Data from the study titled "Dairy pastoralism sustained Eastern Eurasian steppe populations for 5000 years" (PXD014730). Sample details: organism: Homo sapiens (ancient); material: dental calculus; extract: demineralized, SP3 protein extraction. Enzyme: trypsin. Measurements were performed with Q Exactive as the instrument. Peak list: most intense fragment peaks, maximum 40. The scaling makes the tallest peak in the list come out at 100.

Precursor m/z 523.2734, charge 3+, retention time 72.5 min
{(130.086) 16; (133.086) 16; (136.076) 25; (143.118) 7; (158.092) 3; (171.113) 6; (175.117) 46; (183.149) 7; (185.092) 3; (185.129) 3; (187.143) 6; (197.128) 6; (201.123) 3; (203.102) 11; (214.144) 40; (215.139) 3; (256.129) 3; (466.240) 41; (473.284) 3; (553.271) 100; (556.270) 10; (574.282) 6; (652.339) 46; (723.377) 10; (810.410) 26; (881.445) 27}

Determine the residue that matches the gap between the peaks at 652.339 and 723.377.
The two peaks differ by 71.038; this matches alanine (A), residue mass 71.037.

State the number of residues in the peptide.
The peptide has 16 residues.

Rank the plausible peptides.
TTAAQTLASAVSGSFR
Match confidence: 0.99
Lower-ranked matches: none

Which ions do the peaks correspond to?
  175.117 y1
  466.240 y4
  553.271 y5
  652.339 y6
  723.377 y7
  810.410 y8
  881.445 y9
  203.102 b2
  574.282 b6
  158.092 y1-NH3
  185.092 b2-H2O
  256.129 b3-H2O
  556.270 b6-H2O
  143.118 int AV-CO
  171.113 int AV
  185.129 int LA
  187.143 int TL-CO
  197.128 int TL-H2O
  215.139 int TL

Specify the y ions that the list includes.
y1, y4, y5, y6, y7, y8 and y9.

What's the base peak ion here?
The m/z 553.271 peak is y5, meaning the last 5 residues (SGSFR), charge 1+.

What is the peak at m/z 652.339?
Identity of m/z 652.339: y6 - the last 6 residues (VSGSFR), charge 1+.